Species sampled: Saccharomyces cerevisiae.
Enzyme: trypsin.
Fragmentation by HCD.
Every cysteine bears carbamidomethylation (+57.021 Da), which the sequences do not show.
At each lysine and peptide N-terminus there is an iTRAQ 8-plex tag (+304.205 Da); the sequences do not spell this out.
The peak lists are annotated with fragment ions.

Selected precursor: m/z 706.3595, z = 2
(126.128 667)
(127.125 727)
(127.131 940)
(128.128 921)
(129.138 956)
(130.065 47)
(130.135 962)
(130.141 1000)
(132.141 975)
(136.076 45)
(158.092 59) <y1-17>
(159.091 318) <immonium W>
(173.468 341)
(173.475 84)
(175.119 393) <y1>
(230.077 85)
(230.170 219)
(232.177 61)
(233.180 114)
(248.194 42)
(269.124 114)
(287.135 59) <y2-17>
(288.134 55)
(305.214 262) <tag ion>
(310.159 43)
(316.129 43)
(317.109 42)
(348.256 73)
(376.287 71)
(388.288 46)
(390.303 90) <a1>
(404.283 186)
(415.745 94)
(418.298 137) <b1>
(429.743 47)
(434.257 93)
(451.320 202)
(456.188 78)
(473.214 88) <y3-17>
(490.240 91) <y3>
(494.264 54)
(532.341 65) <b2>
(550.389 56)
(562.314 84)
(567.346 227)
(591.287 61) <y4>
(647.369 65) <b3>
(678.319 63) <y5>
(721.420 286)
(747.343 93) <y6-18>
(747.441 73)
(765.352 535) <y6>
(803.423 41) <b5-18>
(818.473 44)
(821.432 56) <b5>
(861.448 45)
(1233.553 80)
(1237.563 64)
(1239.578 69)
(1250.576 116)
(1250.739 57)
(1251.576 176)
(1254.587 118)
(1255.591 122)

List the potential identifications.
LNDSSTWER (confidence 99%)

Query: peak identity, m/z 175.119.
m/z: 175.119 | Ion: y1 | Description: the last residue (R), charge 1+

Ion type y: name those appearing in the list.
y1, y3, y4, y5 and y6.